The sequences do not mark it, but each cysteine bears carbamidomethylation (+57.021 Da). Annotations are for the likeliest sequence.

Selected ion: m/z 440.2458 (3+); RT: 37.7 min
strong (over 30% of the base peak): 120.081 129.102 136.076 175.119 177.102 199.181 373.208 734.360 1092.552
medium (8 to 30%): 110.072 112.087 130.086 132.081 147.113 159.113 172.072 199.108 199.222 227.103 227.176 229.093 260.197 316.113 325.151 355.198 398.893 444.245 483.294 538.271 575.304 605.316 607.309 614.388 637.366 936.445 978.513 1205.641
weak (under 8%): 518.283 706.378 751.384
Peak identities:
y1	175.119
y6	751.384
y9	978.513
y10	1092.552
y11	1205.641
b2	227.176
y4-NH3	518.283
y5-NH3	605.316
y6-NH3	734.360
y10-NH3²⁺	538.271
a2	199.181
int. NG	172.072
int. NGG	229.093
Imm-R-NH3	112.087
Imm-F	120.081
Suggested sequence: ILNGGIESGFRR
Certainty: fairly confident, 90%
Molecular formula: C57H95N19O17
Share of listed intensity explained: 47%
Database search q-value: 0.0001
Source protein: Putative gelsolin (A0A3Q0KUI2)
Organism: Schistosoma mansoni
Apparently also in the isolation window: KTGITLVYAPEK [z=3] - y1 147.113, y3 373.208, y4 444.245, y5 607.309, b6 614.388, y6 706.378

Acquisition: Material from Schistosoma mansoni was analysed. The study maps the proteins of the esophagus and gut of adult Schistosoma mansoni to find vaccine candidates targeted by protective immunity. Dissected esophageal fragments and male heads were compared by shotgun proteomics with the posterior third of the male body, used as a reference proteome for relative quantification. Adult worms perfused from mice at 45 days, fixed in RNAlater, microdissected; sonicated, RapiGest denaturation, reduction/alkylation, trypsin digestion; nano-LC-MS/MS DDA on Q Exactive HF, Orbitrap Fusion (CID/HCD) or Q Exactive (geLC). Conditions of this sample: material: esophageal fragment; time: adult, 45 days after mouse infection. Peptides were produced with trypsin as the protease.